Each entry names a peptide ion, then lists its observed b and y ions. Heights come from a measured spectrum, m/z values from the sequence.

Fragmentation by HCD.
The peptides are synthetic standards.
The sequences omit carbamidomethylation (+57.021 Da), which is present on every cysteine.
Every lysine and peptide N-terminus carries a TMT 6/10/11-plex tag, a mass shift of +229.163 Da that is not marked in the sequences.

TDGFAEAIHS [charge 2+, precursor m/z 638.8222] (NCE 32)
- 243.11 | 999 "y2"
- 331.22 | 30 "b1"
- 356.19 | 70 "y3"
- 427.23 | 40 "y4"
- 446.24 | 120 "b2"
- 503.27 | 40 "b3"
- 586.30 | 200 "b9++"
- 627.31 | 10 "y6"
- 650.33 | 140 "b4"
- 721.37 | 160 "b5"
- 831.40 | 10 "y8"
- 850.41 | 390 "b6"
- 921.45 | 919 "b7"
- 1034.54 | 759 "b8"

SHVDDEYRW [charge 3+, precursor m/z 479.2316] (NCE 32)
- 205.10 | 20 "y1"
- 227.63 | 200 "b2++"
- 277.17 | 30 "b3++"
- 317.20 | 130 "b1"
- 334.68 | 220 "b4++"
- 361.20 | 30 "y2"
- 392.20 | 110 "b5++"
- 454.26 | 999 "b2"
- 456.72 | 50 "b6++"
- 524.26 | 180 "y3"
- 553.33 | 20 "b3"
- 653.30 | 190 "y4"
- 668.36 | 10 "b4"
- 768.33 | 280 "y5"
- 783.38 | 20 "b5"
- 883.36 | 609 "y6"
- 912.43 | 10 "b6"
- 982.43 | 80 "y7"

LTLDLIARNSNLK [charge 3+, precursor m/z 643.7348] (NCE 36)
- 343.25 | 243 "b1"
- 376.28 | 346 "y1"
- 444.30 | 102 "b2"
- 480.79 | 26 "y6++"
- 489.36 | 115 "y2"
- 516.31 | 51 "y7++"
- 557.39 | 38 "b3"
- 563.36 | 102 "b8++"
- 572.85 | 38 "y8++"
- 603.40 | 90 "y3"
- 620.38 | 51 "b9++"
- 629.40 | 999 "y9++"
- 672.41 | 756 "b4"
- 686.91 | 64 "y10++"
- 690.43 | 128 "y4"
- 720.92 | 77 "b11++"
- 743.45 | 90 "y11++"
- 777.46 | 51 "b12++"
- 785.50 | 384 "b5"
- 793.97 | 371 "y12++"
- 804.48 | 192 "y5"
- 898.58 | 154 "b6"
- 969.62 | 64 "b7"
- 1144.70 | 13 "y8"

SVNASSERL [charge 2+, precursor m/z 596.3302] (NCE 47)
- 132.10 | 70 "y1"
- 288.20 | 460 "y2"
- 317.20 | 809 "b1"
- 416.27 | 490 "b2"
- 417.25 | 50 "y3"
- 504.28 | 70 "y4"
- 530.31 | 999 "b3"
- 530.78 | 130 "b8++"
- 591.31 | 80 "y5"
- 601.35 | 559 "b4"
- 662.35 | 90 "y6"
- 688.38 | 370 "b5"
- 775.41 | 170 "b6"
- 776.39 | 140 "y7"
- 875.46 | 100 "y8"
- 904.46 | 180 "b7"

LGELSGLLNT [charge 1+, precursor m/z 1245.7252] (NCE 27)
- 343.25 | 100 "b1"
- 400.28 | 40 "b2"
- 529.32 | 270 "b3"
- 642.40 | 390 "b4"
- 717.41 | 20 "y7"
- 729.43 | 360 "b5"
- 786.46 | 260 "b6"
- 899.54 | 949 "b7"
- 903.48 | 50 "y9"
- 1012.62 | 999 "b8"
- 1126.67 | 759 "b9"

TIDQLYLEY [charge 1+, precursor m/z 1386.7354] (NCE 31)
- 331.22 | 160 "b1"
- 444.30 | 140 "b2"
- 559.33 | 999 "b3"
- 687.39 | 879 "b4"
- 800.47 | 949 "b5"
- 963.53 | 939 "b6"
- 1076.62 | 410 "b7"
- 1205.66 | 340 "b8"

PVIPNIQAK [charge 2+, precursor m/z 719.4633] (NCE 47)
- 327.22 | 90 "b1"
- 376.28 | 250 "y1"
- 426.29 | 999 "b2"
- 447.31 | 200 "y2"
- 539.38 | 250 "b3"
- 575.37 | 120 "y3"
- 688.46 | 50 "y4"
- 750.47 | 40 "b5"
- 802.50 | 20 "y5"
- 899.55 | 120 "y6"

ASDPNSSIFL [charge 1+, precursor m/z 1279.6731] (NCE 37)
- 301.21 | 120 "b1"
- 388.24 | 100 "b2"
- 503.27 | 999 "b3"
- 600.32 | 30 "b4"
- 714.36 | 60 "b5"
- 801.39 | 90 "b6"
- 888.43 | 130 "b7"
- 1001.51 | 50 "b8"

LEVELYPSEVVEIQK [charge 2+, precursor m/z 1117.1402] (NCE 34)
- 343.25 | 360 "b1"
- 376.28 | 569 "y1"
- 472.30 | 769 "b2"
- 504.33 | 569 "y2"
- 571.37 | 430 "b3"
- 617.42 | 390 "y3"
- 629.37 | 10 "y9++"
- 700.41 | 999 "b4"
- 710.90 | 10 "y10++"
- 746.46 | 280 "y4"
- 813.49 | 999 "b5"
- 845.53 | 160 "y5"
- 944.60 | 90 "y6"
- 976.56 | 789 "b6"
- 1073.64 | 40 "y7"
- 1160.64 | 50 "b8"
- 1257.73 | 569 "y9"
- 1289.68 | 40 "b9"
- 1388.75 | 30 "b10"
- 1420.79 | 130 "y10"
- 1487.82 | 10 "b11"
- 1533.87 | 40 "y11"
- 1616.86 | 20 "b12"
- 1662.92 | 30 "y12"

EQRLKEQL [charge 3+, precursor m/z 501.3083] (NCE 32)
- 132.10 | 129 "y1"
- 260.16 | 47 "y2"
- 322.19 | 212 "b3++"
- 359.21 | 682 "b1"
- 508.33 | 47 "y6++"
- 572.36 | 999 "y7++"
- 621.88 | 59 "b6++"
- 746.46 | 47 "y4"
- 859.55 | 47 "y5"

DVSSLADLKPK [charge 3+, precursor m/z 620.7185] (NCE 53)
- 345.20 | 999 "b1"
- 376.28 | 270 "y1"
- 444.27 | 240 "b2"
- 472.34 | 60 "y4++"
- 473.33 | 709 "y2"
- 531.30 | 250 "b3"
- 618.33 | 290 "b4"
- 731.41 | 90 "b5"
- 802.45 | 60 "b6"
- 917.48 | 230 "b7"
- 1030.56 | 10 "b8"

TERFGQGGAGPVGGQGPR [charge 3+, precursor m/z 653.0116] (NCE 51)
- 175.12 | 452 "y1"
- 272.17 | 273 "y2"
- 286.15 | 74 "y6++"
- 308.68 | 126 "b3++"
- 329.19 | 263 "y3"
- 331.22 | 358 "b1"
- 382.22 | 63 "b4++"
- 457.25 | 116 "y4"
- 460.26 | 558 "b2"
- 503.27 | 74 "b7++"
- 514.27 | 210 "y5"
- 531.78 | 379 "b8++"
- 567.30 | 379 "b9++"
- 571.29 | 768 "y6"
- 595.81 | 999 "b10++"
- 644.34 | 116 "b11++"
- 670.36 | 463 "y7"
- 722.38 | 53 "b13++"
- 767.42 | 273 "y8"
- 820.45 | 137 "b5"
- 824.44 | 252 "y9"
- 895.47 | 84 "y10"
- 952.50 | 105 "y11"
- 1005.53 | 74 "b7"
- 1009.52 | 168 "y12"
- 1062.55 | 63 "b8"
- 1190.61 | 126 "b10"

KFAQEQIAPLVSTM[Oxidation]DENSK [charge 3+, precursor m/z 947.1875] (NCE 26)
- 376.28 | 60 "y1"
- 403.27 | 20 "b3++"
- 463.31 | 50 "y2"
- 467.30 | 30 "b4++"
- 484.73 | 10 "y6++"
- 531.82 | 100 "b5++"
- 535.26 | 10 "y7++"
- 577.35 | 70 "y3"
- 587.43 | 20 "b1"
- 595.85 | 589 "b6++"
- 628.31 | 30 "y9++"
- 652.39 | 529 "b7++"
- 687.91 | 999 "b8++"
- 706.39 | 80 "y4"
- 733.37 | 170 "y11++"
- 736.44 | 50 "b9++"
- 768.89 | 60 "y12++"
- 792.98 | 200 "b10++"
- 805.53 | 10 "b3"
- 821.42 | 90 "y5"
- 842.51 | 120 "b11++"
- 886.03 | 20 "b12++"
- 933.59 | 20 "b4"
- 968.46 | 60 "y6"
- 1062.63 | 50 "b5"
- 1067.58 | 10 "b15++"
- 1069.50 | 60 "y7"
- 1156.54 | 220 "y8"
- 1190.69 | 100 "b6"
- 1255.60 | 80 "y9"
- 1303.78 | 120 "b7"
- 1368.69 | 20 "y10"
- 1374.81 | 250 "b8"
- 1465.74 | 230 "y11"
- 1536.78 | 50 "y12"
- 1584.95 | 20 "b10"

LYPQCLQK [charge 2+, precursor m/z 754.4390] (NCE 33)
- 343.25 | 639 "b1"
- 376.28 | 210 "y1"
- 501.78 | 110 "y6++"
- 504.33 | 150 "y2"
- 506.32 | 629 "b2"
- 583.32 | 100 "y7++"
- 617.42 | 110 "y3"
- 731.43 | 30 "b4"
- 777.45 | 180 "y4"
- 891.46 | 60 "b5"
- 905.51 | 60 "y5"
- 1002.56 | 999 "y6"
- 1004.54 | 60 "b6"
- 1132.60 | 90 "b7"
- 1165.62 | 330 "y7"